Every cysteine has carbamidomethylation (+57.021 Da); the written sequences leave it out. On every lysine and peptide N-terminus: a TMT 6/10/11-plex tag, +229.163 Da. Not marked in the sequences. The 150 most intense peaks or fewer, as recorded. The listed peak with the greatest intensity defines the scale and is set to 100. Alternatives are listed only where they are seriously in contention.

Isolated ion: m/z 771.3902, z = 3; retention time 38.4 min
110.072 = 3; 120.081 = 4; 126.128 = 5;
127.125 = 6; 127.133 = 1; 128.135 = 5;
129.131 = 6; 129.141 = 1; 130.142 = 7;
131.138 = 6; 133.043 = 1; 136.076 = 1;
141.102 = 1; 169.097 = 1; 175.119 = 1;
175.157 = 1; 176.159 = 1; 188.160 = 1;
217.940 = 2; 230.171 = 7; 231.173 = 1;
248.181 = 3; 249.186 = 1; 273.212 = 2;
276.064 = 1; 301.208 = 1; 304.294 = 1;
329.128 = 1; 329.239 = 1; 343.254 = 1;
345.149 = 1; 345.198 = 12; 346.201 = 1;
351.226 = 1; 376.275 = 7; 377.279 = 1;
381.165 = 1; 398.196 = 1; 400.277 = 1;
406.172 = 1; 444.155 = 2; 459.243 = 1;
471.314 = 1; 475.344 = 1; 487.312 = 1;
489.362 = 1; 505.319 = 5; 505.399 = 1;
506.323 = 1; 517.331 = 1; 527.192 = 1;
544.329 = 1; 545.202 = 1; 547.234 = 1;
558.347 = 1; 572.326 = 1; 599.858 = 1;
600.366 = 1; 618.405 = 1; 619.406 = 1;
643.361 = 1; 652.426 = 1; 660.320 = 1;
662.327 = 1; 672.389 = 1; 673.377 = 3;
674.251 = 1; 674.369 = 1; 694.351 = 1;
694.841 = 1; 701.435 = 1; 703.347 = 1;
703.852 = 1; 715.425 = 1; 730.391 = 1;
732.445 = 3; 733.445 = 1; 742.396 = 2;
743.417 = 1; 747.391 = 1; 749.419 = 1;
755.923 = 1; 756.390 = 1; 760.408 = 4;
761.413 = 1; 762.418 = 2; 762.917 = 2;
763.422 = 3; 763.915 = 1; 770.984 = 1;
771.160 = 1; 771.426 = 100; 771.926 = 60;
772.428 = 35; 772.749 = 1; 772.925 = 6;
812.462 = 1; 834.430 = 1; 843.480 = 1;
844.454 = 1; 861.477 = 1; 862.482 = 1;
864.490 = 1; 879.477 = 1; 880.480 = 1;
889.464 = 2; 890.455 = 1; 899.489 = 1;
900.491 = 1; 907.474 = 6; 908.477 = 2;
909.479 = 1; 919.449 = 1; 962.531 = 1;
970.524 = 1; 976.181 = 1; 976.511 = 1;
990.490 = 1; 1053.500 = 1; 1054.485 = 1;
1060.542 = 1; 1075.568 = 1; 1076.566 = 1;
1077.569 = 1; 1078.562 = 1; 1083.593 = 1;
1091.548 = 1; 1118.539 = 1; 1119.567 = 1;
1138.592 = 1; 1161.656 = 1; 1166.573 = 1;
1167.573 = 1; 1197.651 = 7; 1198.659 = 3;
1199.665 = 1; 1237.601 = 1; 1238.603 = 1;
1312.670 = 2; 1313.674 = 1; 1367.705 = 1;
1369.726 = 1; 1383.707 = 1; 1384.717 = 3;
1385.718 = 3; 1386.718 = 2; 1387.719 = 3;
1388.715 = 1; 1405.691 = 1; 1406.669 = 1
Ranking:
* AVASDSFPACDTENLEK [99%]
Modifications: only the fixed ones; Calculated monoisotopic mass: 2311.1408 Da; Explained intensity: 26%; Order not fixed by the main ion series: P8-A9, T12-E13
Ion assignments:
* 376.28 = y1
* 505.32 = y2
* 618.41 = y3
* 732.45 = y4
* 962.53 = y6
* 1077.57 = y7
* 1237.60 = y8
* 1405.69 = y10
* 703.35 = y10^2
* 301.21 = b1
* 400.28 = b2
* 471.31 = b3
* 558.35 = b4
* 673.38 = b5
* 760.41 = b6
* 907.47 = b7
* 1075.57 = b9
* 487.31 = y2-H2O
* 715.43 = y4-NH3
* 843.48 = y5-H2O
* 844.45 = y5-NH3
* 1060.54 = y7-NH3
* 694.35 = y10-H2O^2
* 694.84 = y10-NH3^2
* 742.40 = b6-H2O
* 889.46 = b7-H2O
* 273.21 = a1
* 879.48 = a7
* 329.13 = internal PAC
* 444.16 = internal PACD
* 545.20 = internal PACDT
* 674.25 = internal PACDTE
* 120.08 = immonium F
* 133.04 = immonium C(cam)
* 230.17 = intact tag
* 126.13 = reporter ion
* 127.13 = reporter ion
* 127.13 = reporter ion
* 128.14 = reporter ion
* 129.13 = reporter ion
* 129.14 = reporter ion
* 130.14 = reporter ion
* 131.14 = reporter ion
* 231.17 = intact tag+i
* 377.28 = y1+i
* 506.32 = y2+i
* 619.41 = y3+i
* 703.85 = y10^2+i
* 733.45 = y4+i
* 761.41 = b6+i
* 880.48 = a7+i
* 908.48 = b7+i
* 909.48 = b7+2i
* 1076.57 = b9+i
* 1238.60 = y8+i

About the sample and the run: This sample is of Rattus norvegicus origin. Experimental condition: material: adenohypophysis; multiplexed conditions: negative control and GnRH (gonadorelin) treated. The digest was prepared with trypsin. These are HCD spectra acquired on Q Exactive HF.